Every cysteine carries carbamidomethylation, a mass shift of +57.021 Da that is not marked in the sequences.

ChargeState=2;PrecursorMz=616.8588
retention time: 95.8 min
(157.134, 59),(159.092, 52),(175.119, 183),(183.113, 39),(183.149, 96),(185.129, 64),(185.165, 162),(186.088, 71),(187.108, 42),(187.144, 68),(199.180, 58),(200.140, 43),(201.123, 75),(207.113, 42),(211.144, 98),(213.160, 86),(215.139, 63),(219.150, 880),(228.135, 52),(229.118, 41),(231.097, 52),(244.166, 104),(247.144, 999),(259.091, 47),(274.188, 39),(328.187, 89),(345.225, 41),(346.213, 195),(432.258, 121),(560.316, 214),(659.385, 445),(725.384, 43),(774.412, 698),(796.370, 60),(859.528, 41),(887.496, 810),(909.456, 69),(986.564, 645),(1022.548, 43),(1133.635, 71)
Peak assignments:
- 175.119: y1
- 274.188: y2
- 345.225: y3
- 432.258: y4
- 560.316: y5
- 659.385: y6
- 774.412: y7
- 887.496: y8
- 986.564: y9
- 1133.635: y10
- 247.144: b2
- 346.213: b3
- 219.150: a2
- 185.165: int(VL-CO)
- 200.140: int(VQ-CO)
- 201.123: int(LD-CO)
- 213.160: int(VL)
- 228.135: int(VQ)
- 229.118: int(LD)
- 328.187: int(VLD)
Possible identities:
#1 VFVLDVQSAVR [secure, 99%]
PTMs: none
Calculated mass: 1231.6925 Da
Precursor error: +8.6 ppm

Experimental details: Protein digestion was performed with trypsin. What were the spectra measured on? Q Exactive.